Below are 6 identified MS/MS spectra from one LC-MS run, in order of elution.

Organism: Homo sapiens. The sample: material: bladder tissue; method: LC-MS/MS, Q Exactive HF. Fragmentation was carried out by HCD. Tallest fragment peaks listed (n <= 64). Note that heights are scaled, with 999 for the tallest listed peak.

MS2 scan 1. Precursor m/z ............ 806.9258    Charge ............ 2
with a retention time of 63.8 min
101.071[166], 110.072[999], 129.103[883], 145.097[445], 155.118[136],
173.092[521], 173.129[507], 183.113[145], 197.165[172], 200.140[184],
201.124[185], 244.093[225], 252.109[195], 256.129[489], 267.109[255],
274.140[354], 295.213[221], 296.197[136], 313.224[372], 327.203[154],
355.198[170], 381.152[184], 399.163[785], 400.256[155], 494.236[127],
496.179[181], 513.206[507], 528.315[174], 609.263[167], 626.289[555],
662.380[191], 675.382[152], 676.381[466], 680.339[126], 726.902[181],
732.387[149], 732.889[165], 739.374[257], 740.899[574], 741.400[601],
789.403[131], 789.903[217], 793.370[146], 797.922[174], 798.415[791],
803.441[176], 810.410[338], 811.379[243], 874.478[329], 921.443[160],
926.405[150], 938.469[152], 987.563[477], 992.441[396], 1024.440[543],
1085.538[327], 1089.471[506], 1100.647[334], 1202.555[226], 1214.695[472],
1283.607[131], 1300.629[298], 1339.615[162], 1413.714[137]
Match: KALSQFQAILNHEN
Assignment confidence: 99%
Not ruled out: nothing close
Calculated mass: 1611.8369 Da
Precursor mass error: +0.1 ppm
Bonds covered: 12 of 13
Species: Homo sapiens
Annotation:
m/z 399.163: y3 +HEN
m/z 513.206: y4 +N
m/z 626.289: y5 +L
m/z 739.374: y6 +I
m/z 810.410: y7 +A
m/z 938.469: y8 +Q
m/z 1085.538: y9 +F
m/z 1300.629: y11 +SQ
m/z 1413.714: y12 +L
m/z 200.140: b2 +KA
m/z 313.224: b3 +L
m/z 400.256: b4 +S
m/z 528.315: b5 +Q
m/z 675.382: b6 +F
m/z 803.441: b7 +Q
m/z 874.478: b8 +A
m/z 987.563: b9 +I
m/z 1100.647: b10 +L
m/z 1214.695: b11 +N
m/z 676.381: b12^2+ +H
m/z 740.899: b13^2+ +E
m/z 244.093: y2-H2O
m/z 381.152: y3-H2O
m/z 496.179: y4-NH3
m/z 609.263: y5-NH3
m/z 921.443: y8-NH3
m/z 1283.607: y11-NH3
m/z 183.113: b2-NH3
m/z 295.213: b3-H2O
m/z 296.197: b3-NH3
m/z 732.387: b13-NH3^2+
m/z 797.922: parent-H2O^2+
m/z 798.415: parent-NH3^2+
m/z 173.129: internal LS-CO
m/z 201.124: internal LS
m/z 252.109: internal NH
m/z 267.109: internal HE
m/z 494.236: internal LNHE
m/z 101.071: Imm-Q
m/z 110.072: Imm-H
m/z 732.889: b13-NH3^2+ iso1
m/z 741.400: b13^2+ iso1

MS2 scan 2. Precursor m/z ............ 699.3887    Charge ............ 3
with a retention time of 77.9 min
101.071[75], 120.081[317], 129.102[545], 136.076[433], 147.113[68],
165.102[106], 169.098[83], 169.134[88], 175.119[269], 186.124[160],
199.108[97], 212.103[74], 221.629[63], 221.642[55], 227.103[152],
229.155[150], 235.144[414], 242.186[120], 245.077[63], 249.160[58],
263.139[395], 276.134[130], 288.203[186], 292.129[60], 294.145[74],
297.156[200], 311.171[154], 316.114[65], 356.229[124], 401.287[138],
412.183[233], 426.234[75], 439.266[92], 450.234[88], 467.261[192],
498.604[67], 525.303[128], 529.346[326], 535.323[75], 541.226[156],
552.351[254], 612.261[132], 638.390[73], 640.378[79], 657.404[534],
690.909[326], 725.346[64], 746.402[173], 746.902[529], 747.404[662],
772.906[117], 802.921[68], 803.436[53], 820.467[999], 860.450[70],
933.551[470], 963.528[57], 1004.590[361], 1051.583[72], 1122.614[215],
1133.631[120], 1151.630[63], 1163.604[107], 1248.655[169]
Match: IKNPVPAQDEALYQQLLR
Assignment confidence: 99%
Not ruled out: nothing close
Calculated mass: 2095.1426 Da
Precursor mass error: +0.8 ppm
Bonds covered: 13 of 17
Species: Homo sapiens
Annotation:
m/z 175.119: y1 +R
m/z 288.203: y2 +L
m/z 401.287: y3 +L
m/z 529.346: y4 +Q
m/z 657.404: y5 +Q
m/z 820.467: y6 +Y
m/z 933.551: y7 +L
m/z 1004.590: y8 +A
m/z 1133.631: y9 +E
m/z 1248.655: y10 +D
m/z 772.906: y13^2+ +PAQ
m/z 242.186: b2 +IK
m/z 356.229: b3 +N
m/z 552.351: b5 +PV
m/z 963.528: b9
m/z 1163.604: b11 +EA
m/z 640.378: y5-NH3
m/z 803.436: y6-NH3
m/z 535.323: b5-NH3
m/z 169.098: internal PA
m/z 212.103: internal NP
m/z 245.077: internal DE
m/z 292.129: internal YQ
m/z 297.156: internal PAQ
m/z 311.171: internal NPV
m/z 316.114: internal DEA
m/z 412.183: internal PAQD
m/z 439.266: internal KNPV
m/z 541.226: internal PAQDE
m/z 612.261: internal PAQDEA
m/z 101.071: Imm-Q
m/z 136.076: Imm-Y

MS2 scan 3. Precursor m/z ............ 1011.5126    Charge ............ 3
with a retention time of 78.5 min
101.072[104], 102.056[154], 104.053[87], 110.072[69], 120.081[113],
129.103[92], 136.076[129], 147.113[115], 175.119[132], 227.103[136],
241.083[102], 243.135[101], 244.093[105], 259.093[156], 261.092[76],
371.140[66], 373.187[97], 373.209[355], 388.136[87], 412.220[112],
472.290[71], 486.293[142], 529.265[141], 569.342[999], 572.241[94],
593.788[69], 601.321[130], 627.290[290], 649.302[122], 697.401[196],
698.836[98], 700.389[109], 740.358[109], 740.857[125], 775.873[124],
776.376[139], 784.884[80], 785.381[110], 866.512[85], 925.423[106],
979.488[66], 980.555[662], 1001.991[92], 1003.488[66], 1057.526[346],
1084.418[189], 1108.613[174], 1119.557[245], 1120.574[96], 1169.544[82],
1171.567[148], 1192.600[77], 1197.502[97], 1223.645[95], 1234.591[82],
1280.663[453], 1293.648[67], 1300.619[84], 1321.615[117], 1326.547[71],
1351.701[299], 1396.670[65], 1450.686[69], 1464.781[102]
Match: FGGEHVPNSPFQVTALAGDQPSVQPPLRS
Assignment confidence: 99%
Not ruled out: nothing close
Calculated mass: 3031.5152 Da
Precursor mass error: +0.3 ppm
Bonds covered: 14 of 28
Species: Homo sapiens
Annotation:
m/z 472.290: y4
m/z 569.342: y5 +P
m/z 697.401: y6 +Q
m/z 980.555: y9 +PSV
m/z 1108.613: y10 +Q
m/z 1223.645: y11 +D
m/z 1280.663: y12 +G
m/z 1351.701: y13 +A
m/z 1464.781: y14 +L
m/z 627.290: b6
m/z 925.423: b9 +PNS
m/z 1169.544: b11 +PF
m/z 649.302: b12^2+ +Q
m/z 1396.670: b13 +V
m/z 698.836: b13^2+
m/z 784.884: b15^2+ +TA
m/z 740.358: b14-H2O^2+
m/z 775.873: b15-H2O^2+
m/z 244.093: internal DQ
m/z 373.187: internal PFQ
m/z 412.220: internal QPSV
m/z 101.072: Imm-Q
m/z 102.056: Imm-E
m/z 110.072: Imm-H
m/z 120.081: Imm-F
m/z 740.857: b14-H2O^2+ iso1
m/z 776.376: b15-H2O^2+ iso1
m/z 785.381: b15^2+ iso1

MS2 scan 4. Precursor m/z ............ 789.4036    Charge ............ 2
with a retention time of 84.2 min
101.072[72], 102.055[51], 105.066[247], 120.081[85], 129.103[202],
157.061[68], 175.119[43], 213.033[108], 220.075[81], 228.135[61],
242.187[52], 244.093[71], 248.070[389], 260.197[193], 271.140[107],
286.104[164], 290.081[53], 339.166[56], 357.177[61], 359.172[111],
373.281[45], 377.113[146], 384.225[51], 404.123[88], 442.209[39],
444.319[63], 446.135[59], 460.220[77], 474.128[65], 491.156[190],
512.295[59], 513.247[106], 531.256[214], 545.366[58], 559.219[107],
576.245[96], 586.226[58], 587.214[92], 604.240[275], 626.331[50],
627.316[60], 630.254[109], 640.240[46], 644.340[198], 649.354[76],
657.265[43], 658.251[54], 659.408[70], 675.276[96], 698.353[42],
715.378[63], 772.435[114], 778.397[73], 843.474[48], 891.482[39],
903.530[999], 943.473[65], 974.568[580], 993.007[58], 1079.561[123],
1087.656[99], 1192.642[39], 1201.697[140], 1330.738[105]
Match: SC[Carbamidomethyl]ENLAPFNTALKL
Assignment confidence: 99%
Not ruled out: nothing close
Calculated mass: 1576.7919 Da
Precursor mass error: +0.5 ppm
Bonds covered: 10 of 13
Species: Homo sapiens
Annotation:
m/z 260.197: y2 +KL
m/z 373.281: y3 +L
m/z 444.319: y4 +A
m/z 545.366: y5 +T
m/z 659.408: y6 +N
m/z 903.530: y8 +PF
m/z 974.568: y9 +A
m/z 1087.656: y10 +L
m/z 1201.697: y11 +N
m/z 1330.738: y12 +E
m/z 248.070: b2 +SC[Carbamidomethyl]
m/z 377.113: b3 +E
m/z 491.156: b4 +N
m/z 604.240: b5 +L
m/z 675.276: b6 +A
m/z 242.187: y2-H2O
m/z 474.128: b4-NH3
m/z 586.226: b5-H2O
m/z 587.214: b5-NH3
m/z 657.265: b6-H2O
m/z 658.251: b6-NH3
m/z 220.075: a2
m/z 576.245: a5
m/z 228.135: internal NL
m/z 244.093: internal EN
m/z 290.081: internal C[Carbamidomethyl]E
m/z 339.166: internal ENL-H2O
m/z 357.177: internal ENL
m/z 359.172: internal PFN
m/z 404.123: internal C[Carbamidomethyl]EN
m/z 460.220: internal PFNT
m/z 531.256: internal PFNTA
m/z 644.340: internal PFNTAL
m/z 102.055: Imm-E
m/z 120.081: Imm-F

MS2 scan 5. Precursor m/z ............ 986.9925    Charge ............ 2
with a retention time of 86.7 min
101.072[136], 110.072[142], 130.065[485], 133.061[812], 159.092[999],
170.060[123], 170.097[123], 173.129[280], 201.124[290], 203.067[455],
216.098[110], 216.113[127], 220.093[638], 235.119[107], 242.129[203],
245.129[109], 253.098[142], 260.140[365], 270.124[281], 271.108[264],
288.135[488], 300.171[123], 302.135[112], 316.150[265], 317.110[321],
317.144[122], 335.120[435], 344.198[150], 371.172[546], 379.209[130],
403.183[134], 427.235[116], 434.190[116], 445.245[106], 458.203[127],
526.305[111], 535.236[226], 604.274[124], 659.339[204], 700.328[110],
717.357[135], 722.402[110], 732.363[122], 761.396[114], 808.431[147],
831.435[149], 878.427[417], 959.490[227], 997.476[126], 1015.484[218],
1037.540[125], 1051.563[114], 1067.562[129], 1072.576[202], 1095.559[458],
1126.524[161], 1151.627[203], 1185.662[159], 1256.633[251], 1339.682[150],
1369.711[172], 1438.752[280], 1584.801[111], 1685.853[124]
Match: WTTSQLLQHPFVTVDSN
Assignment confidence: 99%
Not ruled out: nothing close
Calculated mass: 1971.9690 Da
Precursor mass error: +0.7 ppm
Bonds covered: 12 of 16
Species: Homo sapiens
Annotation:
m/z 133.061: y1 +N
m/z 220.093: y2 +S
m/z 335.120: y3 +D
m/z 434.190: y4 +V
m/z 535.236: y5 +T
m/z 878.427: y8 +PFV
m/z 1015.484: y9 +H
m/z 1256.633: y11 +LQ
m/z 1369.711: y12 +L
m/z 1584.801: y14 +SQ
m/z 1685.853: y15 +T
m/z 288.135: b2 +WT
m/z 604.274: b5 +TSQ
m/z 717.357: b6 +L
m/z 1095.559: b9 +LQH
m/z 1339.682: b11 +PF
m/z 1438.752: b12 +V
m/z 203.067: y2-NH3
m/z 317.110: y3-H2O
m/z 997.476: y9-H2O
m/z 1126.524: y10-NH3
m/z 270.124: b2-H2O
m/z 371.172: b3-H2O
m/z 458.203: b4-H2O
m/z 700.328: b6-NH3
m/z 761.396: b13-H2O^2+
m/z 260.140: a2
m/z 1067.562: a9
m/z 173.129: internal VT-CO
m/z 201.124: internal VT
m/z 216.098: internal SQ
m/z 235.119: internal HP
m/z 245.129: internal PF
m/z 302.135: internal VDS
m/z 316.150: internal TVD
m/z 317.144: internal TSQ
m/z 344.198: internal PFV
m/z 379.209: internal LQH
m/z 403.183: internal TVDS
m/z 445.245: internal PFVT
m/z 659.339: internal PFVTVD
m/z 101.072: Imm-Q
m/z 110.072: Imm-H
m/z 159.092: Imm-W

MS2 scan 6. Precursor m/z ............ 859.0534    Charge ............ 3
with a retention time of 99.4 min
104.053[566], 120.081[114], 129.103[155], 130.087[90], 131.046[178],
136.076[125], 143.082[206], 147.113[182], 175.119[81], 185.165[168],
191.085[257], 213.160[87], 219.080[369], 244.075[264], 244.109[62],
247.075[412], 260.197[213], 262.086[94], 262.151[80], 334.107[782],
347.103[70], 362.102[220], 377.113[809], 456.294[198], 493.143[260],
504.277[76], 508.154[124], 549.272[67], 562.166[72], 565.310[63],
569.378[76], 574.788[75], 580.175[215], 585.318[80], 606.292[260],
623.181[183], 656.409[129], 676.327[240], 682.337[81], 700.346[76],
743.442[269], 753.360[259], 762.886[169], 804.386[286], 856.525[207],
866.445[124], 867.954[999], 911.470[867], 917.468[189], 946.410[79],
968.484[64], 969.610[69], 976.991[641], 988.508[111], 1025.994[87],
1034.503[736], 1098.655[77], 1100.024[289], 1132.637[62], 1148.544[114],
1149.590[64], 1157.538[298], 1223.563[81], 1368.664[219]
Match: [Carbamyl]-SMDMDMSPLRPQNYLFGC[Carbamidomethyl]ELK
Assignment confidence: 99%
Not ruled out: nothing close
Calculated mass: 2574.1375 Da
Precursor mass error: +0.3 ppm
Bonds covered: 15 of 20
Species: Homo sapiens
Annotation:
m/z 147.113: y1 +K
m/z 260.197: y2 +L
m/z 549.272: y4 +C[Carbamidomethyl]E
m/z 606.292: y5 +G
m/z 753.360: y6 +F
m/z 866.445: y7 +L
m/z 1368.664: y11
m/z 762.886: y12^2+ +R
m/z 867.954: y14^2+ +PL
m/z 911.470: y15^2+ +S
m/z 976.991: y16^2+ +M
m/z 1034.503: y17^2+ +D
m/z 1100.024: y18^2+ +M
m/z 1157.538: y19^2+ +D
m/z 131.046: b1 +[Carbamyl]-S
m/z 262.086: b2 +M
m/z 377.113: b3 +D
m/z 508.154: b4 +M
m/z 623.181: b5 +D
m/z 129.103: y1-H2O
m/z 130.087: y1-NH3
m/z 676.327: y11-NH3^2+
m/z 968.484: y16-NH3^2+
m/z 1025.994: y17-NH3^2+
m/z 1148.544: y19-H2O^2+
m/z 244.075: b2-H2O
m/z 191.085: internal MS-CO
m/z 219.080: internal MS
m/z 247.075: internal MD
m/z 334.107: internal DMS
m/z 347.103: internal GC[Carbamidomethyl]E
m/z 362.102: internal DMD
m/z 493.143: internal MDMD
m/z 104.053: Imm-M
m/z 120.081: Imm-F
m/z 136.076: Imm-Y